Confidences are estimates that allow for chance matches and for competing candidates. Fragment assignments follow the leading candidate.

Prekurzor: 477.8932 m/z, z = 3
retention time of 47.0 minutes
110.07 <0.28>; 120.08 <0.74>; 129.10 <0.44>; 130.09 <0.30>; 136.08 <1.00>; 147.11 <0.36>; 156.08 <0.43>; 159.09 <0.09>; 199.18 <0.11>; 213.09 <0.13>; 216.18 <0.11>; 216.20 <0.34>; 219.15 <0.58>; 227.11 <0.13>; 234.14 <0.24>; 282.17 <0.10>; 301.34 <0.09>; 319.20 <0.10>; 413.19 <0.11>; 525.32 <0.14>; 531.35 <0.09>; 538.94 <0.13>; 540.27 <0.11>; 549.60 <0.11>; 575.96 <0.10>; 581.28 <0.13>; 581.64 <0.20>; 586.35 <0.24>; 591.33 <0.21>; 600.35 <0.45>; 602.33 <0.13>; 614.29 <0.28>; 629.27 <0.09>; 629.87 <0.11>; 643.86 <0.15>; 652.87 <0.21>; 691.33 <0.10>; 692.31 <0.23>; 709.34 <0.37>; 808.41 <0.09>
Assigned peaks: 156.08 -> y1 | 227.11 -> y2 | 413.19 -> y3 | 629.27 -> y5 | 591.33 -> b5 | 110.07 -> H immonium | 136.08 -> Y immonium | 159.09 -> W immonium
Sequence: YARVTPDTDWAH [0.90]
Mods: none
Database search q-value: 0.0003
Precursor neutral mass: 1430.658 Da
Residues whose order the peaks leave open: Y1-T5, P6-D7, T8-D9

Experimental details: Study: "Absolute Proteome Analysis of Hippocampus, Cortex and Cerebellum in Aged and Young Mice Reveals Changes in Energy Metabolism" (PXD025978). Taxonomy: Mus musculus. Sample conditions: strain: C57BL/10J; extract: SDS lysate, MED FASP LysC and trypsin digest. The peptides come from proteins digested with trypsin. Instrument used: Q Exactive HF. Fragmentation used: HCD.